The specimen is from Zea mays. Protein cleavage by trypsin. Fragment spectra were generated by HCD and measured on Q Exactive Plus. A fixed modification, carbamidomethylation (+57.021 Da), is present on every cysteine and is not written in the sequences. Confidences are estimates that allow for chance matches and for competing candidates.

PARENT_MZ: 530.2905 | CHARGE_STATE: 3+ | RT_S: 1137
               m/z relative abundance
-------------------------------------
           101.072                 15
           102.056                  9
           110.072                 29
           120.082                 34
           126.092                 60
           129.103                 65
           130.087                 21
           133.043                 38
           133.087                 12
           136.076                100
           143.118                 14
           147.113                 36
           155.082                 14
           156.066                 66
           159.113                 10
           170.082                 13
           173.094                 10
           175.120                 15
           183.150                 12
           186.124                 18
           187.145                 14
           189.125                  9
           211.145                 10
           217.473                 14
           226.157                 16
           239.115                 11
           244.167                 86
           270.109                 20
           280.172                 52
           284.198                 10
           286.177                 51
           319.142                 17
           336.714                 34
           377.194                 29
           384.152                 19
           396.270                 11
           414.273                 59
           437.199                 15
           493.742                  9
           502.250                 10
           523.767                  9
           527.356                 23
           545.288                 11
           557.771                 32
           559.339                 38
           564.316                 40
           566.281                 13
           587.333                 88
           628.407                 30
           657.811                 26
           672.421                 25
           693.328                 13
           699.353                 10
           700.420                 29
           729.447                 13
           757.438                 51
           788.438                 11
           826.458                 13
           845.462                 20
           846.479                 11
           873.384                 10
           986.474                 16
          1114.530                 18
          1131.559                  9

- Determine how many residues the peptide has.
  Its length is 13 residues.

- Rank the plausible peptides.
  YGRPLLGCTIK[Malonyl]PK
Posterior probability: 99%
Close rivals: nothing close

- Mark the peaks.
  - 129.10: y1-H2O
- 130.09: y1-NH3
- 133.04: C(cam) immonium
- 136.08: Y immonium
- 147.11: y1
- 226.16: y2-H2O
- 244.17: y2
- 284.20: int LLG
- 286.18: y4(2+)
- 377.19: b3
- 559.34: a5
- 587.33: b5
- 672.42: a6
- 700.42: b6
- 729.45: a7
- 757.44: b7

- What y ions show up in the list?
  y1, y2 and y4.

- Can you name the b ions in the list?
  b3, b5, b6 and b7.

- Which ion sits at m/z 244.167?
  It is y2 at m/z 244.167: the last 2 residues (PK), charge 1+.